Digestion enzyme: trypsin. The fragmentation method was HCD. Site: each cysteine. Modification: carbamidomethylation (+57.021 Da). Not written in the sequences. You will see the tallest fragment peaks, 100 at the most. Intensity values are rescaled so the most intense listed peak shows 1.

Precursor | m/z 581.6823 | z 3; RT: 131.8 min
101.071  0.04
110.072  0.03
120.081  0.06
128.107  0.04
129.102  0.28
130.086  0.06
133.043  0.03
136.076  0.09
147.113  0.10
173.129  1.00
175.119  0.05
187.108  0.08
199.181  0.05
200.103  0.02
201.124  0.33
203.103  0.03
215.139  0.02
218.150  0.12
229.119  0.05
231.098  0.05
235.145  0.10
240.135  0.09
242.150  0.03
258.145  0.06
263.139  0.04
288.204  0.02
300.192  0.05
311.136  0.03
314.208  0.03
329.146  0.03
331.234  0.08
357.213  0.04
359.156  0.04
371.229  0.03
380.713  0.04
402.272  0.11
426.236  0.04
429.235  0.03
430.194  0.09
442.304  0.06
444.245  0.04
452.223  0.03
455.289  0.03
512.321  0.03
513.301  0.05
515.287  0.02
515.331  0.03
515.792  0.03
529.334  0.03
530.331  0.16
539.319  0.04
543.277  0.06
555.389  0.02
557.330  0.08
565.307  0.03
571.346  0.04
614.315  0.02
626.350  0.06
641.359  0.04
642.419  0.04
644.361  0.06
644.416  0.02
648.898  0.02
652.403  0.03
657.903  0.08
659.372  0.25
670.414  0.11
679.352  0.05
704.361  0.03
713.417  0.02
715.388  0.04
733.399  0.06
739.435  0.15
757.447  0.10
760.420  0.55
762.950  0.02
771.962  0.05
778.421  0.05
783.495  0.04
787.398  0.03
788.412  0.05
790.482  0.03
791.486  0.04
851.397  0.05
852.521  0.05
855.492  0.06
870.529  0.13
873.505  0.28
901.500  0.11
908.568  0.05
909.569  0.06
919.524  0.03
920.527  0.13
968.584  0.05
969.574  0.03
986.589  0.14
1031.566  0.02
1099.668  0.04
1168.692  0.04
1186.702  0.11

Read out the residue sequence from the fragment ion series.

Converting the precursor at m/z 581.6823 (3+) to neutral mass gives 1742.025 Da.

Stepping through the y ions from the C-terminus, beginning from water plus a proton (19.018):
y1 147.113: +128.095 = K
y2 218.150: +71.037 = A
y3 331.234: +113.084 = L/I
y4 402.272: +71.038 = A
y5 530.331: +128.059 = Q
y6 659.372: +129.041 = E
y7 760.420: +101.048 = T
y8 873.505: +113.085 = L/I
y9 986.589: +113.084 = L/I
y10 1099.668: +113.079 = L/I
y11 1186.702: +87.034 = S
Difference between MH+ and the last y ion: 556.33 = a gap, left open

Beginning at a proton (1.007), read the b ions from the N-terminus:
b2 201.124: +200.117 = a gap consistent with L/I + S, or T + V
b3 300.192: +99.068 = V
b4 429.235: +129.043 = E
b5 557.330: +128.095 = K
b6 644.361: +87.031 = S
b7 757.447: +113.086 = L/I
b8 870.529: +113.082 = L/I

Result: <200.117>VEKSLLLTEQALAK, incomplete where a mass is shown. L stands for leucine or isoleucine, which have the same mass.

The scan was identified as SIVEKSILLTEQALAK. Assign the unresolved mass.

200.117: SI, 200.116 by calculation
Its calculated mass is 1742.019 Da, and the precursor gives 1742.025.

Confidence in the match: confident, 99%
Marked peaks: 101.07: imm(Q) | 129.10: y1-H2O | 130.09: y1-NH3 | 147.11: y1 | 173.13: a2 | 200.10: QA internal | 201.12: b2 | 203.10: TE-CO internal | 215.14: LT internal | 218.15: y2 | 229.12: VE internal | 231.10: TE internal | 240.14: EK-H2O internal | 258.15: EK internal | 300.19: b3 | 311.14: EQA-H2O internal | 314.21: y3-NH3 | 329.15: EQA internal | 331.23: y3 | 357.21: VEK internal | 359.16: TEQ internal | 380.71: y7^2 | 402.27: y4 | 429.24: b4 | 430.19: TEQA internal | 442.30: KSIL internal | 444.25: VEKS internal | 513.30: y5-NH3 | 529.33: a5 | 530.33: y5 | 539.32: b5-H2O | 557.33: b5 | 626.35: b6-H2O | 641.36: y6-H2O | 644.36: b6 | 648.90: y12-H2O^2 | 657.90: y12^2 | 659.37: y6 | 713.42: y13-H2O^2 | 739.44: b7-H2O | 757.45: b7 | 760.42: y7 | 762.95: y14-H2O^2 | 771.96: y14^2 | 852.52: b8-H2O | 855.49: y8-H2O | 870.53: b8 | 873.51: y8 | 968.58: y9-H2O | 986.59: y9 | 1099.67: y10 | 1168.69: y11-H2O | 1186.70: y11